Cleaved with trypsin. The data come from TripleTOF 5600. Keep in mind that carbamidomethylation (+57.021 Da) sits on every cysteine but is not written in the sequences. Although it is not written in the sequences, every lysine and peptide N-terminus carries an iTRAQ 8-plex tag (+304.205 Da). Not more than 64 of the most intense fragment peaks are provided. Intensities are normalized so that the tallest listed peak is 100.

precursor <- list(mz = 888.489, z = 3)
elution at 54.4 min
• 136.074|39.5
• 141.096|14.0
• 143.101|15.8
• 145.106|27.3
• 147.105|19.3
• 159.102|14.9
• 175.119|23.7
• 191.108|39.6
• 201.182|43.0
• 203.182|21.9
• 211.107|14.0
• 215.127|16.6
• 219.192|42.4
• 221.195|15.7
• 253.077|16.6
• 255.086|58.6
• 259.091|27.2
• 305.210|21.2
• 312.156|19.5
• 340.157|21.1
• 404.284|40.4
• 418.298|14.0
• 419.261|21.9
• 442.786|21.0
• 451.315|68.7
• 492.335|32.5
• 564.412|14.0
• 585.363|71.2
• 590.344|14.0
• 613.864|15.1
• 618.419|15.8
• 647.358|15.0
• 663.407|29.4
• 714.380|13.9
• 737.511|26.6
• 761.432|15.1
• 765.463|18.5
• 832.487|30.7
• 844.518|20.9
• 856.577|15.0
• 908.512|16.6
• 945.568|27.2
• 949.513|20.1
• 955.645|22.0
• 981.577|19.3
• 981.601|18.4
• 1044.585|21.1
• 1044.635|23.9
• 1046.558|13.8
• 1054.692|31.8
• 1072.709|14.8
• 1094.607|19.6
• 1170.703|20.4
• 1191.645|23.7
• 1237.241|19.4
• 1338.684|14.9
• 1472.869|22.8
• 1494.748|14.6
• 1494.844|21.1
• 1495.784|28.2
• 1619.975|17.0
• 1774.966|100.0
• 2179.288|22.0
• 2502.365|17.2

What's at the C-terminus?
The residue is arginine (R).

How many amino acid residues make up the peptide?
The peptide is 18 residues long.

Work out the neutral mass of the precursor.
The neutral mass is 2662.445 Da, from (m/z − 1.00728) × 3.

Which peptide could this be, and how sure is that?
KFVADGVFFAELNEVLTR
Match probability: 0.99
Other contenders: nothing close

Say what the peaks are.
y1 175.12; b2++ 442.79; b3++ 492.34; b5++ 585.36; b6++ 613.86; b7++ 663.41; y6-NH3 714.38; b1 737.51; a2 856.58; a3 955.65; y9 1044.59; b4 1054.69; y10 1191.65; y11 1338.68; b8 1472.87